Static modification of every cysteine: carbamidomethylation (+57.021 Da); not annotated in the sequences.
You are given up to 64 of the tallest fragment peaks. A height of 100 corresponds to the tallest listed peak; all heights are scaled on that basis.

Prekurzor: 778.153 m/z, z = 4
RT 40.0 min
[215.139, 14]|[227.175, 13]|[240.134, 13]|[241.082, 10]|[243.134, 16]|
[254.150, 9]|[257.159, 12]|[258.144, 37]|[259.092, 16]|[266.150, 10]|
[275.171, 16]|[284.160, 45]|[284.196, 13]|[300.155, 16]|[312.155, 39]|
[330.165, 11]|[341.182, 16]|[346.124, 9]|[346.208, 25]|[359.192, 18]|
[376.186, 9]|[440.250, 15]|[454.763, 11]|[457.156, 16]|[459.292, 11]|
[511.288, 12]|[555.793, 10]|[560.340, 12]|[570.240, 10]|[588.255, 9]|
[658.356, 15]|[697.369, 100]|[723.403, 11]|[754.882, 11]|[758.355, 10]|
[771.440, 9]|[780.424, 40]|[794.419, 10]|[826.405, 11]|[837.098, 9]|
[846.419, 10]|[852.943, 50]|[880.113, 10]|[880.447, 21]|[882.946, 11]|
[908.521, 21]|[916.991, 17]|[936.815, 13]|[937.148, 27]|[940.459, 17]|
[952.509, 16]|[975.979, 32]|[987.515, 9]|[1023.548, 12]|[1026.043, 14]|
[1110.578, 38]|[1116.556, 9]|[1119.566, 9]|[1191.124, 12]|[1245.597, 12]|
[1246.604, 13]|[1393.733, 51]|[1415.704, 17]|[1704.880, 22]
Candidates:
  TSLGLEETDLFAKPVDPSVSDKGYTLAQK | 99%
Modified residues: none | Calculated mass: 3108.5867 Da | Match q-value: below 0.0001 | Organism: Aliivibrio salmonicida | Precursor neutral mass: 3108.583 Da | Residues whose order the peaks leave open: T1-L3, E7-L10, P14-V15, P17-V19, Q28-K29
Identified fragments:
* 275.171 = y2
* 346.208 = y3
* 459.292 = y4
* 560.340 = y5
* 723.403 = y6
* 780.424 = y7
* 908.521 = y8
* 454.763 = y8++
* 1023.548 = y9
* 1110.578 = y10
* 555.793 = y10++
* 1393.733 = y13
* 697.369 = y13++
* 754.882 = y14++
* 1704.880 = y16
* 852.943 = y16++
* 916.991 = y17++
* 952.509 = y18++
* 1026.043 = y19++
* 837.098 = y23+++
* 880.113 = y24+++
* 936.815 = y26+++
* 359.192 = b4
* 257.159 = y2-H2O
* 258.144 = y2-NH3
* 284.160 = b3-H2O
* 341.182 = b4-H2O
* 215.139 = int TL
* 241.082 = int EE-H2O
* 243.134 = int LE
* 259.092 = int EE
* 284.196 = int LGL
* 300.155 = int GLE
* 312.155 = int PVD
* 330.165 = int TDL
* 346.124 = int ETD
* 376.186 = int DLF
* 440.250 = int KPVD
* 880.447 = y24+++ M+1
* 937.148 = y26+++ M+1

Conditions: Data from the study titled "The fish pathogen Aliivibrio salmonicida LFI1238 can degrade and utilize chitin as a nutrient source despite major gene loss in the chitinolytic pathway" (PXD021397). Derived from Aliivibrio salmonicida LFI1238. Conditions of this sample: strain: LFI1238; medium: minimal medium with 1% beta-chitin as sole carbon source; time: mid-exponential phase. Enzyme used for proteolysis: trypsin. The peptide ions were fragmented by HCD; the mass spectrometer was Q Exactive.